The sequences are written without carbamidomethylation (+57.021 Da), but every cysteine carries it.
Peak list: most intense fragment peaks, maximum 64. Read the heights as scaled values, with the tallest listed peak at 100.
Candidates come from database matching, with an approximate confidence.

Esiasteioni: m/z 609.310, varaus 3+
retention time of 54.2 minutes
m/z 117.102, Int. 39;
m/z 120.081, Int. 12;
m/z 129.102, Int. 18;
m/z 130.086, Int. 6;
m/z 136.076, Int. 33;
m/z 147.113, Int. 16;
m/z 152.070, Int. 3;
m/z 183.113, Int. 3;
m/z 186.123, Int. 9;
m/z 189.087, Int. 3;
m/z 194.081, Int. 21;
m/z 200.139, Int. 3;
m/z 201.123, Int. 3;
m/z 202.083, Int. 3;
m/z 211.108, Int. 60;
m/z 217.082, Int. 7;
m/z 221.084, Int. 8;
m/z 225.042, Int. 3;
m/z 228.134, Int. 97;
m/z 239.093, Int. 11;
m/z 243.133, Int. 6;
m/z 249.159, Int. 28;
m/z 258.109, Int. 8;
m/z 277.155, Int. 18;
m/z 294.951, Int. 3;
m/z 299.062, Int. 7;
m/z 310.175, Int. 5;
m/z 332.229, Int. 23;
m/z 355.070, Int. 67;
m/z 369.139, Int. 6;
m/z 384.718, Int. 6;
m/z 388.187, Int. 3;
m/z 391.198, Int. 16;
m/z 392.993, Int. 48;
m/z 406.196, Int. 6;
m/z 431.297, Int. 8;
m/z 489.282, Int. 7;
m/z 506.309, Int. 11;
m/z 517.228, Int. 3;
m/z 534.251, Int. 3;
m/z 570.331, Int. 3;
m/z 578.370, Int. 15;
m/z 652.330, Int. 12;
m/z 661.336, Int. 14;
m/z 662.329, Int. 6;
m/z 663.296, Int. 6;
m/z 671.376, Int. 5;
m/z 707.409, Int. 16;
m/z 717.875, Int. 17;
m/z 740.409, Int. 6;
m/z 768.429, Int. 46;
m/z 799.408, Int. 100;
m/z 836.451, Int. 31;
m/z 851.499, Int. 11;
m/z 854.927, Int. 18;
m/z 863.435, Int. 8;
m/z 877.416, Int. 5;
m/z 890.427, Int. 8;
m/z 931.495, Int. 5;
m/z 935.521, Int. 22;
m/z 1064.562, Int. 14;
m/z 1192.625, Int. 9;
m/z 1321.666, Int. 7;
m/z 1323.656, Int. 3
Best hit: VQYLEQEVEEFVGKK picked at isotope +1
Match probability: 0.90
Modified residues: none
Formula: C83H129N19O27
Calculated mass: 1823.9305 Da
Intensity explained: 64%
Bond coverage: 13 of 14
Protein match: BAG family molecular chaperone regulator 4 (BAG4, O95429)
Taxon: Homo sapiens
Observed mass: 1824.908 Da (M+1 peak)
Fragment ions: [(147.113, "y1"), (332.229, "y3"), (431.297, "y4"), (578.370, "y5"), (707.409, "y6"), (836.451, "y7"), (935.521, "y8"), (1064.562, "y9"), (1192.625, "y10"), (1321.666, "y11"), (661.336, "y11^2"), (717.875, "y12^2"), (799.408, "y13^2"), (863.435, "y14^2"), (228.134, "b2"), (391.198, "b3"), (890.427, "b7"), (129.102, "y1-18"), (130.086, "y1-17"), (652.330, "y11-18^2"), (854.927, "y14-17^2"), (211.108, "b2-17"), (200.139, "a2"), (186.123, "int(GK)"), (243.133, "int(LE)"), (249.159, "int(YL-28)"), (258.109, "int(EQ)"), (277.155, "int(YL)"), (388.187, "int(YLE-18)"), (406.196, "int(YLE)"), (120.081, "imm. F"), (136.076, "imm. Y")]

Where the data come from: This one is from Homo sapiens. Enzymatic digestion was performed using trypsin. For these spectra the fragmentation method was HCD.